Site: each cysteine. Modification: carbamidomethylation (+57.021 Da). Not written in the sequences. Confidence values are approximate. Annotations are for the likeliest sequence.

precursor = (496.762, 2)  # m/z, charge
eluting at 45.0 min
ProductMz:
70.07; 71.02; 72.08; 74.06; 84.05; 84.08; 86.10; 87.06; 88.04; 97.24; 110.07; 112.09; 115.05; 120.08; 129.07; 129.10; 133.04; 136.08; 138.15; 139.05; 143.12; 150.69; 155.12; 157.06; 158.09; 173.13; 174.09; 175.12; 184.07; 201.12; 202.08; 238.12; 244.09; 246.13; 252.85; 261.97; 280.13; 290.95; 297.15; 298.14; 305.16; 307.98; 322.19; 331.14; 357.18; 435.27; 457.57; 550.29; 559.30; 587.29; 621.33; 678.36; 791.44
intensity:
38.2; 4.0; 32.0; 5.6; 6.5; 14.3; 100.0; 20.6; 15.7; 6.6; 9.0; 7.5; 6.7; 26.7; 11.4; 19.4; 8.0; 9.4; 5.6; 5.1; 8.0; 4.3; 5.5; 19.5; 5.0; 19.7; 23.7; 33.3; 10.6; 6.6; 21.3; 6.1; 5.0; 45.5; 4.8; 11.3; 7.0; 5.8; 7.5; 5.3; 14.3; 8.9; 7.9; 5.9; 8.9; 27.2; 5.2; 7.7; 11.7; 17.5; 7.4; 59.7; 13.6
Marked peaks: [(72.08, "immonium V"), (84.05, "immonium Q-NH3"), (86.10, "immonium L/I"), (88.04, "immonium D"), (112.09, "immonium R-NH3"), (120.08, "immonium F"), (129.07, "int AG"), (158.09, "y1-NH3"), (175.12, "y1"), (244.09, "int AGD"), (297.15, "b3-H2O"), (298.14, "b3-NH3"), (305.16, "y2-NH3"), (322.19, "y2"), (357.18, "int AGDL"), (435.27, "y3"), (678.36, "y6")]
Sequence: QVSAGDLFR (prob. 98%)
Modified residues: none | Chemical formula: C43H69N13O14 | Explained intensity: 46% | Bond coverage: 4 of 8 | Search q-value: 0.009 | Order not fixed by the main ion series: Q1-S3, A4-D6

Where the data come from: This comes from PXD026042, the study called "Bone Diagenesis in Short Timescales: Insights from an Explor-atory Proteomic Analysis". The sample analysed here came from Rattus rattus. Sample details: material: limb bone; extract: acid-insoluble guanidine hydrochloride extract. Digestion enzyme: trypsin. The experiment used Q Exactive HF as its mass spectrometer.